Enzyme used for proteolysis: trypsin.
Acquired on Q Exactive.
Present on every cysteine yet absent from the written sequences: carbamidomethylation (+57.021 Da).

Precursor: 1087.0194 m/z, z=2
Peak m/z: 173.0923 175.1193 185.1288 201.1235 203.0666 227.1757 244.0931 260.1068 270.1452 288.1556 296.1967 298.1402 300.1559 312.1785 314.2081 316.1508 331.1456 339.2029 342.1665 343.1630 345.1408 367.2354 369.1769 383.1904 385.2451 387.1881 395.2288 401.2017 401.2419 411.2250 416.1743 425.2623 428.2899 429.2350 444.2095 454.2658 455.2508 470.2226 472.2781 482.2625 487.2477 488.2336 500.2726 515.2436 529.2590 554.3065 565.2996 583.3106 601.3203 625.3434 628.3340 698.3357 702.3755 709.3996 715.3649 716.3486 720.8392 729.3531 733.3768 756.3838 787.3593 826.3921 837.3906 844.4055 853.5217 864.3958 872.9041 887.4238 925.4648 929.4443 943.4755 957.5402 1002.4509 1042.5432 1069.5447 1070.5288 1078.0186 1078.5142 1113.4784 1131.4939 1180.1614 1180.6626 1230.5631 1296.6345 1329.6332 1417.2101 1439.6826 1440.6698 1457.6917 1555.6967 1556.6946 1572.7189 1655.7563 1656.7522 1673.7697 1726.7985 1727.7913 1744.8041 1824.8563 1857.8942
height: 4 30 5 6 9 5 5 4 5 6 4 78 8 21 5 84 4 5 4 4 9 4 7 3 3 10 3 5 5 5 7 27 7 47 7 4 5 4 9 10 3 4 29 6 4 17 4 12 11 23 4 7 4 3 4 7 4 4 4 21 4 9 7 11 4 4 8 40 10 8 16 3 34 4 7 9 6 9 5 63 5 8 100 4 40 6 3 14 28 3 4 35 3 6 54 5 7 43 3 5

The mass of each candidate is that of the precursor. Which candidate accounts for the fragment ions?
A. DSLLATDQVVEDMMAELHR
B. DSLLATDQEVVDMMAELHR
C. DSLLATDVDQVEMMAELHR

A, which is DSLLATDQVVEDMMAELHR.

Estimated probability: 99%
Assignments:
| m/z | ion |
|---|---|
| 1230.5631 | y10 |
| 316.1508 | b3 |
| 298.1402 | b3-H2O |
| 1131.4939 | y9 |
| 1673.7697 | y14 |
| 429.2350 | b4 |
| 1744.8041 | y15 |
| 1329.6332 | y11 |
| 887.4238 | y7 |
| 1572.7189 | y13 |
| 1002.4509 | y8 |
| 175.1193 | y1 |
| 500.2726 | b5 |
| 1457.6917 | y12 |
| 425.2623 | y3 |
| 625.3434 | y5 |
| 312.1785 | y2 |
| 756.3838 | y6 |
| 554.3065 | y4 |
| 943.4755 | b9 |
| 1440.6698 | y12-NH3 |
| 583.3106 | b6-H2O |
| 844.4055 | b8 |
| 601.3203 | b6 |
| 482.2625 | b5-H2O |
| 925.4648 | b9-H2O |
| 203.0666 | b2 |
| 1078.5142 | parent-NH3++ |
| 345.1408 | int. TDQ |
| 826.3921 | b8-H2O |
| 472.2781 | a5 |
| 929.4443 | y16++ |
| 872.9041 | y15++ |
| 444.2095 | int. TDQV |
| 837.3906 | y14++ |
| 1727.7913 | y15-NH3 |
| 716.3486 | b7 |
| 416.1743 | int. ATDQ |
| 698.3357 | b7-H2O |
| 288.1556 | a3 |
| 201.1235 | int. SL |
| 1656.7522 | y14-NH3 |
| 1078.0186 | parent-H2O++ |
| 314.2081 | int. SLL |
| 1857.8942 | y16 |
| 227.1757 | int. LL |
| 244.0931 | int. DQ |
| 1726.7985 | y15-H2O |
| 1113.4784 | y9-H2O |
| 185.1288 | int. LA |
| 401.2017 | int. LATD |
| 401.2419 | a4 |
| 411.2250 | b4-H2O |
| 1042.5432 | b10 |
| 343.1630 | int. DQV |
| 720.8392 | y12-NH3++ |
| 296.1967 | int. SLL-H2O |
| 864.3958 | y15-NH3++ |
| 173.0923 | int. AT |
| 1556.6946 | y13-NH3 isotope |
| 729.3531 | y12++ |
| 1555.6967 | y13-NH3 |
| 1439.6826 | y12-H2O |
| 1655.7563 | y14-H2O |
| 385.2451 | int. SLLA |